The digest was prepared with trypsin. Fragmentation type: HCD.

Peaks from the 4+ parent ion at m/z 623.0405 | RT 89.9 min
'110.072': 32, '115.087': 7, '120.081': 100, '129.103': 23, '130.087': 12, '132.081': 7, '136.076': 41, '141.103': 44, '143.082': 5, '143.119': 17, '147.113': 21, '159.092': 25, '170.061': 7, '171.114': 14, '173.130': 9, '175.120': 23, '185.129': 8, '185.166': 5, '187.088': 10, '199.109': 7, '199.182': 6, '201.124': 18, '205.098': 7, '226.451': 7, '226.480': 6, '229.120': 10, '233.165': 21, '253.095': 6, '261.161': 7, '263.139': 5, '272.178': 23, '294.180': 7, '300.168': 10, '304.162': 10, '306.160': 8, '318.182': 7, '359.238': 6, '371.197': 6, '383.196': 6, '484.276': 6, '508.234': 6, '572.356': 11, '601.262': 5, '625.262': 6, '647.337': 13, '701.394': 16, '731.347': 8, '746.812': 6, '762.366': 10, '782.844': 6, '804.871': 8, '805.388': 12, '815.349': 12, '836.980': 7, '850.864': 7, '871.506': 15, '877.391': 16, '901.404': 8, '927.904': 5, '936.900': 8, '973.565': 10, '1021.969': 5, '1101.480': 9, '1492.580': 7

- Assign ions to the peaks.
  175.120 -> y1, 304.162 -> y2, 647.337 -> y5, 762.366 -> y6, 877.391 -> y7, 1101.480 -> y9, 746.812 -> y12(2+), 815.349 -> y13(2+), 850.864 -> y14(2+), 601.262 -> y15(3+), 936.900 -> y16(2+), 1021.969 -> y18(2+), 300.168 -> b2, 927.904 -> y16-H2O(2+), 272.178 -> a2, 318.182 -> internal FGI, 110.072 -> immonium H, 120.081 -> immonium F, 159.092 -> immonium W

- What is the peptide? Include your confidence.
  IWFGIATAHDFESHDDITEER [99%]

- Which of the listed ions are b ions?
  b2.